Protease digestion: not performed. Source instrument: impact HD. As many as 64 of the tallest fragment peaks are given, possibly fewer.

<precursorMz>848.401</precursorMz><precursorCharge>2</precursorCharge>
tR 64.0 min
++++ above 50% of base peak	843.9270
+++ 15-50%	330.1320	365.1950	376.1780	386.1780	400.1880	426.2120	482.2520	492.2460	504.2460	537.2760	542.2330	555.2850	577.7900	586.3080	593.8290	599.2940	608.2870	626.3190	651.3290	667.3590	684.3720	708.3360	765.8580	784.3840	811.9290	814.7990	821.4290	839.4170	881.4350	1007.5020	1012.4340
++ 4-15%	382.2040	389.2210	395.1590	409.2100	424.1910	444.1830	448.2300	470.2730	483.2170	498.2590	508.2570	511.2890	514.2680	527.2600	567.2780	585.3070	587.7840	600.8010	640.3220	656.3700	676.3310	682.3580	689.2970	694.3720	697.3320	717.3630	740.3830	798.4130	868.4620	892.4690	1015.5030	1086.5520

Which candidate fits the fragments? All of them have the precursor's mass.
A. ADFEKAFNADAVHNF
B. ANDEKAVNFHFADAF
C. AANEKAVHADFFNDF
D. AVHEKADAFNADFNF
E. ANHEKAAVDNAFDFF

(C)
b and y ions matched in the spectrum: 1 for A, 1 for B, 15 for C, 3 for D and 3 for E.

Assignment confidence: 99%
Explained peaks: 765.8580: b14++, 684.3720: b7, 542.2330: y4, 821.4290: b8, 708.3360: b13++, 1007.5020: b10, 651.3290: b12++, 667.3590: b7-NH3, 1012.4340: y8, 577.7900: b11++, 504.2460: b10++, 689.2970: y5, 892.4690: b9, 395.1590: y3, 514.2680: b5, 567.2780: b6-H2O, 585.3070: b6